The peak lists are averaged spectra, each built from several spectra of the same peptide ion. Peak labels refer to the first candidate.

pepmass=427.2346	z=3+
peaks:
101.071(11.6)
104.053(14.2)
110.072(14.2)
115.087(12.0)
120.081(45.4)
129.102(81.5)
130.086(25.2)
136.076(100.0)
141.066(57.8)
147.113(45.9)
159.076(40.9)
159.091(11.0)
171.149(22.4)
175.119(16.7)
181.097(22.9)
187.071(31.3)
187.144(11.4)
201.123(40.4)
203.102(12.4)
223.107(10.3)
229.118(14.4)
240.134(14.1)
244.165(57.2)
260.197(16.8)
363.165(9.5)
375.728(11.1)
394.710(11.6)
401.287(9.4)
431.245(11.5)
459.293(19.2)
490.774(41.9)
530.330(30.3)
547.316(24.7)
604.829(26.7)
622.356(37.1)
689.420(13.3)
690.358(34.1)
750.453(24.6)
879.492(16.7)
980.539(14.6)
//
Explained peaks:
147.11 → y1 +K
260.20 → y2 +I
459.29 → y4 +AQ
622.36 → y5 +Y
750.45 → y6 +K
375.73 → y6++
879.49 → y7 +E
980.54 → y8 +T
490.77 → y8++
547.32 → y9++ +L
604.83 → y10++ +D
187.07 → b2 +AD
129.10 → y1-H2O
130.09 → y1-NH3
431.25 → y7-H2O++
159.08 → a2
201.12 → int(DL-CO)
229.12 → int(DL)
363.17 → int(YAQ)
101.07 → Imm-Q
136.08 → Imm-Y
Match: ADLTEKYAQIK
Probability: 0.99
Elemental formula: C57H94N14O19
Bond coverage: 9 of 10
Order not shown by the fragments: A8-Q9

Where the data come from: The sample comes from Escherichia coli. Fragmentation: HCD.